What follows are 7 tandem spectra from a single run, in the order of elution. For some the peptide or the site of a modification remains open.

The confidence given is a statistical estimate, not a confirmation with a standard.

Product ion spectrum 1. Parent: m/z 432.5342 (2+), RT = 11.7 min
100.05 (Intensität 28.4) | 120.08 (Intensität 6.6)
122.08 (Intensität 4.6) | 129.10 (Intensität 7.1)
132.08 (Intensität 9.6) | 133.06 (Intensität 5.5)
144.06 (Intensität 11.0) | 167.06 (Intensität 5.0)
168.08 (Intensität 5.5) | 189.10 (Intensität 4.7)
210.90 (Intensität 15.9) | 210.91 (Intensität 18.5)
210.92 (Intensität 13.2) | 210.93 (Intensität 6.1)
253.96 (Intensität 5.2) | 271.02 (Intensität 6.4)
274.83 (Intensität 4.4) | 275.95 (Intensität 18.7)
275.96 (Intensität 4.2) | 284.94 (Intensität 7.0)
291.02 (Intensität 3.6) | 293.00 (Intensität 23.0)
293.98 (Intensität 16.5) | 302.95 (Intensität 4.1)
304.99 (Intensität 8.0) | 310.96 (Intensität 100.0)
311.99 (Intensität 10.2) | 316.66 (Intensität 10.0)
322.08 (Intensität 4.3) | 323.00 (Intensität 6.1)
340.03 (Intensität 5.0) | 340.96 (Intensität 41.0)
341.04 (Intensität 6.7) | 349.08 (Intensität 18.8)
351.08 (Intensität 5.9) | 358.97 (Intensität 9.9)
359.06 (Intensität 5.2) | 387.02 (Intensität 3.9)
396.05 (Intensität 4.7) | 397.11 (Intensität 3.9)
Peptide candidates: not identified

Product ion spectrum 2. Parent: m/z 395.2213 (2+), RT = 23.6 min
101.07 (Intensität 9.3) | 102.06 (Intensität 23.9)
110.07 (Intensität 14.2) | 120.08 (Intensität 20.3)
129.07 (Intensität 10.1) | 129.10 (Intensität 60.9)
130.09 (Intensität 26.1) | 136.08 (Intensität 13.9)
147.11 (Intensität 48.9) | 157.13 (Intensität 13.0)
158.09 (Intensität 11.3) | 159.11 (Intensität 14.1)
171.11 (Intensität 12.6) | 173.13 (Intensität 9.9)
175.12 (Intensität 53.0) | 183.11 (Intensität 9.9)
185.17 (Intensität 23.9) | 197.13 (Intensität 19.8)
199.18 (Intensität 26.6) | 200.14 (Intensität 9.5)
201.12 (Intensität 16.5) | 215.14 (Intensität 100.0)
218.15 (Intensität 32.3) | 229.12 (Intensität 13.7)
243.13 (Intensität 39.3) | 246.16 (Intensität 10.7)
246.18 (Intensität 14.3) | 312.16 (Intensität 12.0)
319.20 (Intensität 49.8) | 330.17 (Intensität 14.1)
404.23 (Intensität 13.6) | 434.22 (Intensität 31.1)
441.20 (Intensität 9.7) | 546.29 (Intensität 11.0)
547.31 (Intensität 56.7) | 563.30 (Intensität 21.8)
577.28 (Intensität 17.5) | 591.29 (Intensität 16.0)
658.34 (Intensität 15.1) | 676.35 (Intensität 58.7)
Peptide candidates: {"IEIDTAK": "near certain"}
Order taken from the database: none
Explained peaks:
101.07 (Intensität 9.3) (?) | 102.06 (Intensität 23.9) (imm. E)
110.07 (Intensität 14.2) (?) | 120.08 (Intensität 20.3) (?)
129.07 (Intensität 10.1) (?) | 129.10 (Intensität 60.9) (y1-H2O)
130.09 (Intensität 26.1) (y1-NH3) | 136.08 (Intensität 13.9) (?)
147.11 (Intensität 48.9) (y1) | 157.13 (Intensität 13.0) (?)
158.09 (Intensität 11.3) (?) | 159.11 (Intensität 14.1) (?)
171.11 (Intensität 12.6) (?) | 173.13 (Intensität 9.9) (?)
175.12 (Intensität 53.0) (?) | 183.11 (Intensität 9.9) (?)
185.17 (Intensität 23.9) (?) | 197.13 (Intensität 19.8) (?)
199.18 (Intensität 26.6) (?) | 200.14 (Intensität 9.5) (y2-H2O)
201.12 (Intensität 16.5) (y2-NH3) | 215.14 (Intensität 100.0) (a2)
218.15 (Intensität 32.3) (y2) | 229.12 (Intensität 13.7) (int. ID)
243.13 (Intensität 39.3) (b2) | 246.16 (Intensität 10.7) (?)
246.18 (Intensität 14.3) (?) | 312.16 (Intensität 12.0) (?)
319.20 (Intensität 49.8) (y3) | 330.17 (Intensität 14.1) (y6-NH3++)
404.23 (Intensität 13.6) (?) | 434.22 (Intensität 31.1) (y4)
441.20 (Intensität 9.7) (?) | 546.29 (Intensität 11.0) (?)
547.31 (Intensität 56.7) (y5) | 563.30 (Intensität 21.8) (?)
577.28 (Intensität 17.5) (?) | 591.29 (Intensität 16.0) (?)
658.34 (Intensität 15.1) (y6-H2O) | 676.35 (Intensität 58.7) (y6)

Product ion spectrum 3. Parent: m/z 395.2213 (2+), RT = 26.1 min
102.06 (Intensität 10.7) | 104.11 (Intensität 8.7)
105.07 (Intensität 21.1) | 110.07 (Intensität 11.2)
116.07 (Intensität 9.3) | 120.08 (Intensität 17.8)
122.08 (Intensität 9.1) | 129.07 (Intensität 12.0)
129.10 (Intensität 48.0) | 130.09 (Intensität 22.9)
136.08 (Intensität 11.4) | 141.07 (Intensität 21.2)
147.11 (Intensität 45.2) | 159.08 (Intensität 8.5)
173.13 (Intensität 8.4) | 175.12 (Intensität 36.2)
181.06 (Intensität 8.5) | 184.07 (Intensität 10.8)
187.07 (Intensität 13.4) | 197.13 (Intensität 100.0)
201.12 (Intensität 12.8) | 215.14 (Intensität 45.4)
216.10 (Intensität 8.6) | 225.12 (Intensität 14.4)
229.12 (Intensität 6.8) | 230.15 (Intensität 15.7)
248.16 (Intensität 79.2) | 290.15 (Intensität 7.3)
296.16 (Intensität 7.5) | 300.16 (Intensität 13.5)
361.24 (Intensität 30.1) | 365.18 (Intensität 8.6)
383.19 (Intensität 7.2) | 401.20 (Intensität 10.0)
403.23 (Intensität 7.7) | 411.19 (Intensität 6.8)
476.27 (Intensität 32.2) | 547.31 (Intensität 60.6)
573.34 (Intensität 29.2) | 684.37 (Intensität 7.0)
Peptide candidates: {"ELADITK": "very likely"}
Order taken from the database: E1-L2
Explained peaks:
102.06 (Intensität 10.7) (a1) | 104.11 (Intensität 8.7) (?)
105.07 (Intensität 21.1) (?) | 110.07 (Intensität 11.2) (?)
116.07 (Intensität 9.3) (?) | 120.08 (Intensität 17.8) (?)
122.08 (Intensität 9.1) (?) | 129.07 (Intensität 12.0) (?)
129.10 (Intensität 48.0) (y1-H2O) | 130.09 (Intensität 22.9) (y1-NH3)
136.08 (Intensität 11.4) (?) | 141.07 (Intensität 21.2) (?)
147.11 (Intensität 45.2) (y1) | 159.08 (Intensität 8.5) (int. AD-CO)
173.13 (Intensität 8.4) (?) | 175.12 (Intensität 36.2) (?)
181.06 (Intensität 8.5) (?) | 184.07 (Intensität 10.8) (?)
187.07 (Intensität 13.4) (int. AD) | 197.13 (Intensität 100.0) (?)
201.12 (Intensität 12.8) (int. DI-CO) | 215.14 (Intensität 45.4) (a2)
216.10 (Intensität 8.6) (?) | 225.12 (Intensität 14.4) (b2-H2O)
229.12 (Intensität 6.8) (int. DI) | 230.15 (Intensität 15.7) (y2-H2O)
248.16 (Intensität 79.2) (y2) | 290.15 (Intensität 7.3) (?)
296.16 (Intensität 7.5) (b3-H2O) | 300.16 (Intensität 13.5) (int. LAD)
361.24 (Intensität 30.1) (y3) | 365.18 (Intensität 8.6) (?)
383.19 (Intensität 7.2) (?) | 401.20 (Intensität 10.0) (int. ADIT)
403.23 (Intensität 7.7) (?) | 411.19 (Intensität 6.8) (b4-H2O)
476.27 (Intensität 32.2) (y4) | 547.31 (Intensität 60.6) (y5)
573.34 (Intensität 29.2) (?) | 684.37 (Intensität 7.0) (?)

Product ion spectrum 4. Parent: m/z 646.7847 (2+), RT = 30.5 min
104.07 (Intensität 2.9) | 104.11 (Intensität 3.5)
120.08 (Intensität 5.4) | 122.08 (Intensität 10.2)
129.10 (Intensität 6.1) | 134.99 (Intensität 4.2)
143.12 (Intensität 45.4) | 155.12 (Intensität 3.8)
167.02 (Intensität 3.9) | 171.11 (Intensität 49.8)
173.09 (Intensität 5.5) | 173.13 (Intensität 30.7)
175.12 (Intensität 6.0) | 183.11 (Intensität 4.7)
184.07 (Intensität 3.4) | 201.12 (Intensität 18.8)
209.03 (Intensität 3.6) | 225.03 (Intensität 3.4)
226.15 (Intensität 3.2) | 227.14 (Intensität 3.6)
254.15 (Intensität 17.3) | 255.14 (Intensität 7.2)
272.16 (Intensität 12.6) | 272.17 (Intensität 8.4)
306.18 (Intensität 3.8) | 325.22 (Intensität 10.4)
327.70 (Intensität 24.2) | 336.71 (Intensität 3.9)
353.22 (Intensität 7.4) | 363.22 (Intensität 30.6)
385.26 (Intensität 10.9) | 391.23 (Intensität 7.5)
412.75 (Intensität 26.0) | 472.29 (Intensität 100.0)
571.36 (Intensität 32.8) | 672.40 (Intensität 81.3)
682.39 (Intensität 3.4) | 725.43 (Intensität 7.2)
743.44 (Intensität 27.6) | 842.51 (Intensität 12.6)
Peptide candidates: unknown

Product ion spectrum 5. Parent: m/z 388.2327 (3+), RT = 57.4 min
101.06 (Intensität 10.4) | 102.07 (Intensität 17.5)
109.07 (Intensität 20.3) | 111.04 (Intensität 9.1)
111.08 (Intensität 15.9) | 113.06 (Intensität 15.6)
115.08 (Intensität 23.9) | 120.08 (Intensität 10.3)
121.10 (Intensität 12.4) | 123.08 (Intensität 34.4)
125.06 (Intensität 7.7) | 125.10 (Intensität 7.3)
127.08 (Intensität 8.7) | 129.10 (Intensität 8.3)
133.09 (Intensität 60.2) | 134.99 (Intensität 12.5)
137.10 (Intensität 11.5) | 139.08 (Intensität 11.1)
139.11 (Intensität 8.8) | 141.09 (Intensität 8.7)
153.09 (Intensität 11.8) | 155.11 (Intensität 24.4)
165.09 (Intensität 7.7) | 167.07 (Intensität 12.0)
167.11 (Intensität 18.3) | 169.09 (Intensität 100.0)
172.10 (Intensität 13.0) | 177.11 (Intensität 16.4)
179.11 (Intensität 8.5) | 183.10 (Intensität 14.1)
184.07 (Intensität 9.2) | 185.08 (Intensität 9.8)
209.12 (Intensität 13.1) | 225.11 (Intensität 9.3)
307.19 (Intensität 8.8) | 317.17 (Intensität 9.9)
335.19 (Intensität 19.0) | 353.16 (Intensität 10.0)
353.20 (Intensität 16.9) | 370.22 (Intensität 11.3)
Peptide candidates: unidentified

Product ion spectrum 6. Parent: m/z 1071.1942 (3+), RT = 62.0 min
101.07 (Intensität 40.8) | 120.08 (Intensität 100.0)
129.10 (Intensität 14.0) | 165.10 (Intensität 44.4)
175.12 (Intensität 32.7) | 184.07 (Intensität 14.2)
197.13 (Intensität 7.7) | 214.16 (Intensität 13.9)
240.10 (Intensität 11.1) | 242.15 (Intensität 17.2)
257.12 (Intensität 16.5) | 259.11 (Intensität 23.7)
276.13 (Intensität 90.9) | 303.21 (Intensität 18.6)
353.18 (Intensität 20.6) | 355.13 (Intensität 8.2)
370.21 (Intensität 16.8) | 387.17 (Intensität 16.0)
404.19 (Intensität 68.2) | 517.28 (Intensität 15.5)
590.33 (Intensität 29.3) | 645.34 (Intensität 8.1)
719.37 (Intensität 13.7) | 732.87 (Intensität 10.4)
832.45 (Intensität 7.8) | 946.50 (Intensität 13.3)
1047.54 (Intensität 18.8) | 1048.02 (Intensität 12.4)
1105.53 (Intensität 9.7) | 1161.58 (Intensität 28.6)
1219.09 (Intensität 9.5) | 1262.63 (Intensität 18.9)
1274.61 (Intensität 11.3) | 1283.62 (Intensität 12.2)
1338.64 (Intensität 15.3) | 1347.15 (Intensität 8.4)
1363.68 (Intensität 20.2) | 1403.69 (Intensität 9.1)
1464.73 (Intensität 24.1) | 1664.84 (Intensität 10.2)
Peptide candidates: none found

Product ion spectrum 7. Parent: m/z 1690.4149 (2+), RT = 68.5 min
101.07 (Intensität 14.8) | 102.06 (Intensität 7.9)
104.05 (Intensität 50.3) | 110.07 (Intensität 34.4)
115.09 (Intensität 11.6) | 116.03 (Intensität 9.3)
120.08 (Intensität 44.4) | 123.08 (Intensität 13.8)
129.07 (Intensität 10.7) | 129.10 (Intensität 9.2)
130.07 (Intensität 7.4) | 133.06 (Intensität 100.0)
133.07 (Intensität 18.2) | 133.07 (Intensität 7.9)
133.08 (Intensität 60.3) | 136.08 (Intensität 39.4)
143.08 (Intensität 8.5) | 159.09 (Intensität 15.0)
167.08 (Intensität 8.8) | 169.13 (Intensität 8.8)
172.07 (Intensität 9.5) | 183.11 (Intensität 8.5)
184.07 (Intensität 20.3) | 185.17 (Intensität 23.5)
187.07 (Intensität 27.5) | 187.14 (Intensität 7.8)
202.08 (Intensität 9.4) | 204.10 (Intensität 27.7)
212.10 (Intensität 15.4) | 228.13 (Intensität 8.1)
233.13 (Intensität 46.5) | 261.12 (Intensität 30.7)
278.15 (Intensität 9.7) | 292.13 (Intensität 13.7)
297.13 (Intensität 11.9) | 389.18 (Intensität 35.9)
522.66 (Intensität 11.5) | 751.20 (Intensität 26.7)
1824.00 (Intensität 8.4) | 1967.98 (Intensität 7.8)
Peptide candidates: none found

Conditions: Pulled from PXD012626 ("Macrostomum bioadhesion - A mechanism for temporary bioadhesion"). The biological material was derived from Macrostomum lignano. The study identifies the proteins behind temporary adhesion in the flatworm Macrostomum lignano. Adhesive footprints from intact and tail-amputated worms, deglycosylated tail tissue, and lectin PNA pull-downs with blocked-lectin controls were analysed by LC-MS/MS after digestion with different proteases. The sample: strain: DV1. Proteolysis was carried out with trypsin. These are HCD spectra acquired on Q Exactive.